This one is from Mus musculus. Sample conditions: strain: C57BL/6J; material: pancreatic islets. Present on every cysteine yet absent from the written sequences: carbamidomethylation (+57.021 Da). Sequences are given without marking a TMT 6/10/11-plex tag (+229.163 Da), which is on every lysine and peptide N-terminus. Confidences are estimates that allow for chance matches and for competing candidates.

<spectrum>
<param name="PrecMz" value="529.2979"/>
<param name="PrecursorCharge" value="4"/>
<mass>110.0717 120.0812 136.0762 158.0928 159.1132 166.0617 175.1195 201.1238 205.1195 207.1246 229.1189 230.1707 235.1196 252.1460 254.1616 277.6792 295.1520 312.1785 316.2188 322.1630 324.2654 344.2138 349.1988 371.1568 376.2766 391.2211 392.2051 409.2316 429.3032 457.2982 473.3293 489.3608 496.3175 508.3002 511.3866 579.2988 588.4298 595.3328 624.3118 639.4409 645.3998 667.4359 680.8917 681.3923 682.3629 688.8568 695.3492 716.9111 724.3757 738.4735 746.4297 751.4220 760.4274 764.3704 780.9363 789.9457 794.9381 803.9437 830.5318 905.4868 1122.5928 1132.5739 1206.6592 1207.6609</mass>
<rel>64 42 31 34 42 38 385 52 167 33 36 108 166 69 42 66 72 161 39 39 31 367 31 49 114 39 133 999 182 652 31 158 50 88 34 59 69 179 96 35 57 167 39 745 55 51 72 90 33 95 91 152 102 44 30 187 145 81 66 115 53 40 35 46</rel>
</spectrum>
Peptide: NIPLAPRPGTN(+0.98)ASSVPHR
Confidence in the match: 99%
Monoisotopic mass: 2113.1595 Da
Share of listed intensity explained: 76%
Protein: Solute carrier family 12 member 9 (Slc12a9, Q99MR3)
Residues: 218-235
Species: Mus musculus
Order not shown by the fragments: P3-L4, P6-R7, P8-N11
Assigned peaks: 409.2316 [y3] | 681.3923 [b11++] | 457.2982 [b2] | 175.1195 [y1] | 344.2138 [b1] | 429.3032 [a2] | 595.3328 [y5] | 205.1195 [y3++] | 667.4359 [b4] | 235.1196 [internal-PH] | 312.1785 [y2] | 751.4220 [b13-H2O++] | 794.9381 [b14-H2O++] | 392.2051 [y3-NH3] | 230.1707 [intact tag] | 760.4274 [b13++] | 624.3118 [internal-PRPGTN(+0.98)] | 738.4735 [b5] | 716.9111 [b12++] | 508.3002 [y4] | 803.9437 [b14++] | 295.1520 [y2-NH3] | 110.0717 [imm(H)] | 682.3629 [y6] | 688.8568 [y13++] | 496.3175 [b7++] | 371.1568 [internal-PGTN(+0.98)] | 254.1616 [internal-PR] | 391.2211 [y3-H2O] | 316.2188 [a1] | 639.4409 [a4] | 158.0928 [y1-NH3] | 724.3757 [y14++] | 207.1246 [internal-PH-CO]